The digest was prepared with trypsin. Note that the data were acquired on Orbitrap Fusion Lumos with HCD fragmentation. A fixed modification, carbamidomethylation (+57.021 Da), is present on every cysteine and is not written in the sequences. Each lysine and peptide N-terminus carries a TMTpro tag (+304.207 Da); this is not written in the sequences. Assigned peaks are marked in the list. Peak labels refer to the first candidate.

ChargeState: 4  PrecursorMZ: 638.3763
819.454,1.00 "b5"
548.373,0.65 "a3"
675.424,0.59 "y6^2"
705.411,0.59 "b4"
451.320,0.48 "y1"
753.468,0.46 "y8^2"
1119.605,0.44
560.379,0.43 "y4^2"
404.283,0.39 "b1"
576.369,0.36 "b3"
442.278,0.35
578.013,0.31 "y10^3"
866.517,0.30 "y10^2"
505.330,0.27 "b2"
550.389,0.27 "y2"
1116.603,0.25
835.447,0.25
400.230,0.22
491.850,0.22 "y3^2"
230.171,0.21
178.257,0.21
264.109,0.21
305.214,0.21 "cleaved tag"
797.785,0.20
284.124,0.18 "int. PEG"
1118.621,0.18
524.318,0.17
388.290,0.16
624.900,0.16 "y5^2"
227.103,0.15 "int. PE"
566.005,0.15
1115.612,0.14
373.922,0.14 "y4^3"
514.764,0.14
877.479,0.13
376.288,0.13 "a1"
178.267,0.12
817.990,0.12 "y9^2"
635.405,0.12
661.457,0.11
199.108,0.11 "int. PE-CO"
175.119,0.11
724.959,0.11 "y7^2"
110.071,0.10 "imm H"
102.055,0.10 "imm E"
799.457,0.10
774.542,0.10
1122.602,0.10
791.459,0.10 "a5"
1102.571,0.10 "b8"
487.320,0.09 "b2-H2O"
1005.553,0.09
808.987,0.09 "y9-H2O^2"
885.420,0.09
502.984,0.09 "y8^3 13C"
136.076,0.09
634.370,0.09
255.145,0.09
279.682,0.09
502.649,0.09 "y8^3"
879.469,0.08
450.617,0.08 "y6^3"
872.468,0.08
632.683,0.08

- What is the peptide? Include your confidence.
  VTAENPEGVTEHKVK - 0.99

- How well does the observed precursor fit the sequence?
  The error is +4.9 ppm, given a calculated m/z of 638.3731.

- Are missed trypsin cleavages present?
  1 missed, following K13.